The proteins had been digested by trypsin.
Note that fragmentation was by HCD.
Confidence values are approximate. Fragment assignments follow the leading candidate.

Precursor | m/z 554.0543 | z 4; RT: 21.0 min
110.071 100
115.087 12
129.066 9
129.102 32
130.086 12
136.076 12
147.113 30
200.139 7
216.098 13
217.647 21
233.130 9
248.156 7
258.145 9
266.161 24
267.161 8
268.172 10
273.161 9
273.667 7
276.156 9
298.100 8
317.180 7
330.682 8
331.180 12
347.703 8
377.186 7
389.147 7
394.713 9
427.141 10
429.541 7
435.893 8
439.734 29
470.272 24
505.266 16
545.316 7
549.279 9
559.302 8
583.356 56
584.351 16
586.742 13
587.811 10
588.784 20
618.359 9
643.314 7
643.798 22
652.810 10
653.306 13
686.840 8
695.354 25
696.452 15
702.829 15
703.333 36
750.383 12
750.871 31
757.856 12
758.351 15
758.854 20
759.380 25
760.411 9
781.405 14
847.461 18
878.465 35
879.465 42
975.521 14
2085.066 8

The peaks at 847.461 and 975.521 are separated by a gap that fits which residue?
Subtraction gives 128.060, which matches the residue mass of glutamine (Q) (128.059).

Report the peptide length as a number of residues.
21 residues in total.

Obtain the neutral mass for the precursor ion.
2212.188 Da [(m/z − 1.00728) × 4].

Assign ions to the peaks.
ion	m/z
y(1)	147.113
y(8)	847.461
y(9)	975.521
y(11)^2+	587.811
y(13)^2+	695.354
y(14)^2+	759.380
b(2)	200.139
b(5)	470.272
b(6)	583.356
y(1)-H2O	129.102
y(1)-NH3	130.086
y(13)-NH3^2+	686.840
y(14)-H2O^2+	750.383
y(14)-NH3^2+	750.871
internal SGA	216.098

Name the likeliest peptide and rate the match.
KAAAQLLQSQAQQSGAQQTKK
Certainty: high

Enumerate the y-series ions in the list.
y1, y8, y9, y11, y13 and y14.

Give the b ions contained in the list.
b2, b5 and b6.

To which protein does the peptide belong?
Septin-11 (SEPTIN11, Q9NVA2, Homo sapiens), residues 399 to 419; the same sequence is also encoded elsewhere (other genes: 1).

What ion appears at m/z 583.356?
m/z 583.356 = b(6); the first 6 residues (KAAAQL), charge 1+.